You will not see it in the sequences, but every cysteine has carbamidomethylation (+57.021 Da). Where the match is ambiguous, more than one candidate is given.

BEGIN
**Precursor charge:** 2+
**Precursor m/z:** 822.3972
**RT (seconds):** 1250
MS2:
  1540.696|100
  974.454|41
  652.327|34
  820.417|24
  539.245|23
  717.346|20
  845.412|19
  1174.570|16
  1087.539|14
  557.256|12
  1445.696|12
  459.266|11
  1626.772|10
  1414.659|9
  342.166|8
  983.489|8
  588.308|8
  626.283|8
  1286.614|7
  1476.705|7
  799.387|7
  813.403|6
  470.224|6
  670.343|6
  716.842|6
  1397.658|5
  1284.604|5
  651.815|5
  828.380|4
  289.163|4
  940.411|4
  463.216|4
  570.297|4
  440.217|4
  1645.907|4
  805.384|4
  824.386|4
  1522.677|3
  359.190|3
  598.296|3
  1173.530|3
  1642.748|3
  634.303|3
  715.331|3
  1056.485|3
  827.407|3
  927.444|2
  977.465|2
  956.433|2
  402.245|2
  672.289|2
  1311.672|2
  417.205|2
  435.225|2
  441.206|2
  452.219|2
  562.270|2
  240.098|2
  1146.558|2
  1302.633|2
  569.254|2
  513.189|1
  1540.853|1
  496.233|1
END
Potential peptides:
* [+27.9949]-AIEQSIEQEEGLNR (highly likely, 85%)
* other (less likely, 15%)
Mods: formylation on the N-terminus | Monoisotopic mass: 1642.7798 Da | Precursor error: +0.0 ppm | Matched intensity: 52% | Bond coverage: 10 of 13 | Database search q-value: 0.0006 | Protein: Syntaxin-1B (Stx1b, P61264) | Protein's organism: Mus musculus | Observed mass: 1642.780 Da | Order not shown by the fragments: A1-E3, N13-R14
What each peak is:
  289.163 y_2
  342.166 b_3
  402.245 y_3
  452.219 b_4-H2O
  459.266 y_4
  470.224 b_4
  539.245 b_5-H2O
  557.256 b_5
  570.297 y_5-H2O
  588.308 y_5
  651.815 y_11^2
  652.327 b_6-H2O
  670.343 b_6
  717.346 y_6
  799.387 b_7
  813.403 p-H2O^2
  827.407 y_7-H2O
  828.380 y_7-NH3
  845.412 y_7
  927.444 b_8
  956.433 y_8-H2O
  974.454 y_8
  1056.485 b_9
  1087.539 y_9
  1174.570 y_10
  1284.604 y_11-H2O
  1302.633 y_11
  1414.659 y_12-NH3

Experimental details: This one is from Mus musculus. Sample details: extract: BONCAT-labelled protein enrichment (DBCO beads). Protease for the digest: trypsin. Acquired on timsTOF Pro.